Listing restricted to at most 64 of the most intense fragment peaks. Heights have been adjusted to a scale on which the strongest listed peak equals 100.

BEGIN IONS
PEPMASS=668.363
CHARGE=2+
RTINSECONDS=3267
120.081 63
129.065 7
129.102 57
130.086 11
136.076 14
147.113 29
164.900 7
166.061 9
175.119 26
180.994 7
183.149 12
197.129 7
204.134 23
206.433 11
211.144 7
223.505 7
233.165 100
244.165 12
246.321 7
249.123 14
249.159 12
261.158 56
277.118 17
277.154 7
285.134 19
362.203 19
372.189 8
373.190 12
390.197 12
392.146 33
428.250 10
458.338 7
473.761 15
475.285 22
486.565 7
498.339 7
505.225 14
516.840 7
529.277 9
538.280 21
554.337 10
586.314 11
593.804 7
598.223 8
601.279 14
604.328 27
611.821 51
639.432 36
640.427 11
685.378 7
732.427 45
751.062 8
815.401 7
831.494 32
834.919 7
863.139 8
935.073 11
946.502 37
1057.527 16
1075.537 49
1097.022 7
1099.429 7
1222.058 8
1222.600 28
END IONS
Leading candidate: IFEDVKELTGGK (confidence 99%)
Mods: none; Chemical formula: C60H98N14O20; Matched intensity: 61%; Taxon: Homo sapiens; Residues whose order the peaks leave open: none
Peak assignments:
120.081: imm F
129.102: y1-H2O
130.086: y1-NH3
147.113: y1
204.134: y2
233.165: a2
249.123: int FE-CO
261.158: b2
277.118: int FE
362.203: y4
372.189: b3-H2O
390.197: b3
392.146: int FED
473.761: y9^2
475.285: y5
505.225: b4
529.277: b9-H2O^2
538.280: b9^2
586.314: y6-H2O
604.328: y6
611.821: y11^2
732.427: y7
831.494: y8
946.502: y9

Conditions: Sample source (organism): Homo sapiens. Recorded for this sample: clinical group: histologically normal; time: fetal; material: liver; extract: basic reversed-phase peptide fractionation; method: basic reversed-phase fractionation, LTQ Orbitrap Elite; fraction: 30. Protease used: trypsin. Which fragmentation method? HCD.